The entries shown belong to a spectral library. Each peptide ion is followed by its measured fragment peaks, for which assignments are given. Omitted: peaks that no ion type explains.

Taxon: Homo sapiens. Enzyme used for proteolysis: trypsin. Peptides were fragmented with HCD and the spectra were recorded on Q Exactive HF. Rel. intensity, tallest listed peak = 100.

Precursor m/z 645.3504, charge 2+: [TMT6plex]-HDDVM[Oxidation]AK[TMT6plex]
110.072, 11 (H immonium)
230.170, 100 (whole tag)
339.234, 12 (a1)
367.229, 12 (b1)
376.275, 18 (y1)
447.313, 17 (y2)
454.261, 5 (a2)
482.256, 22 (b2)
530.350, 19 (y3-CH4SO)
569.288, 4 (a3)
597.283, 55 (b3)
613.350, 62 (p-CH4SO^2)
629.418, 21 (y4-CH4SO)
668.356, 34 (a4)
696.351, 13 (b4)
744.444, 15 (y5-CH4SO)
779.388, 9 (b5-CH4SO)
850.426, 4 (b6-CH4SO)
859.471, 16 (y6-CH4SO)
Estimated confidence: confident, 98%

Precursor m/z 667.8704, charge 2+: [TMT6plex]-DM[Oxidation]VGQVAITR
158.092, 8 (y1-NH3)
175.119, 31 (y1)
230.170, 58 (whole tag)
259.140, 16 (y2-NH3)
276.167, 7 (y2)
285.155, 6 (int(VGQ))
317.202, 19 (a1)
345.197, 21 (b1)
356.193, 4 (int(GQVA))
389.250, 5 (y3)
428.235, 7 (b2-CH4SO)
460.288, 4 (y4)
527.303, 10 (b3-CH4SO)
559.357, 3 (y5)
584.324, 6 (b4-CH4SO)
635.870, 100 (p-CH4SO^2)
648.324, 4 (b4)
670.388, 7 (y6-NH3)
712.383, 32 (b5-CH4SO)
744.436, 12 (y7)
776.381, 9 (b5)
811.451, 14 (b6-CH4SO)
826.482, 5 (y8-NH3)
843.505, 12 (y8)
882.488, 26 (b7-CH4SO)
926.542, 35 (y9-CH4SO)
995.574, 4 (b8-CH4SO)
1041.569, 7 (b8-H2O)
Estimated confidence: confident, 99%